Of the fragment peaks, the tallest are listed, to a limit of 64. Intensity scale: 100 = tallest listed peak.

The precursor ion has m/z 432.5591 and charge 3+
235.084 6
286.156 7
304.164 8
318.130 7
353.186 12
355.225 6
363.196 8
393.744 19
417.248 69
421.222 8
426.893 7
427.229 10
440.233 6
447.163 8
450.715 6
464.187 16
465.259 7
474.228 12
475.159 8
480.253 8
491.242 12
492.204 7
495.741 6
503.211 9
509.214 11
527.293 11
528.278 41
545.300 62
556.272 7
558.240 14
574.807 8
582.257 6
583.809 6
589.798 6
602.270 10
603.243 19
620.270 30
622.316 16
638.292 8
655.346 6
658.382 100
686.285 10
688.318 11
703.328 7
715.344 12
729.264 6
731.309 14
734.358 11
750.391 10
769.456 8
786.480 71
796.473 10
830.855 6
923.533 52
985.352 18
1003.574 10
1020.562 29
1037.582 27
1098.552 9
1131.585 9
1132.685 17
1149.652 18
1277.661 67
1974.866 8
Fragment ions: 304.164 (y2); 417.248 (y3); 545.300 (y4); 658.382 (y5); 786.480 (y6); 393.744 (y6^2); 923.533 (y7); 1037.582 (y8); 583.809 (y9^2); 638.292 (b5); 286.156 (y2-H2O); 527.293 (y4-H2O); 528.278 (y4-NH3); 769.456 (y6-NH3); 1020.562 (y8-NH3); 574.807 (y9-H2O^2); 620.270 (b5-H2O); 734.358 (b6-NH3); 426.893 (p-NH3^3)
Interpretation: EENHKLQLER, probability 0.99
Elemental formula: C54H90N18O19; Theoretical neutral mass: 1294.6630 Da; Error: -5.8 ppm; Protein: Periplakin (PPL, O60437); Position in protein: 1563-1572; Organism: Homo sapiens; Precursor neutral mass: 1294.655 Da

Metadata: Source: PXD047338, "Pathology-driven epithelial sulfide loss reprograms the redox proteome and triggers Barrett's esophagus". Sample from Homo sapiens. Experimental condition: material: esophageal biopsy. Protease for the digest: trypsin. Which instrument? timsTOF Pro 2.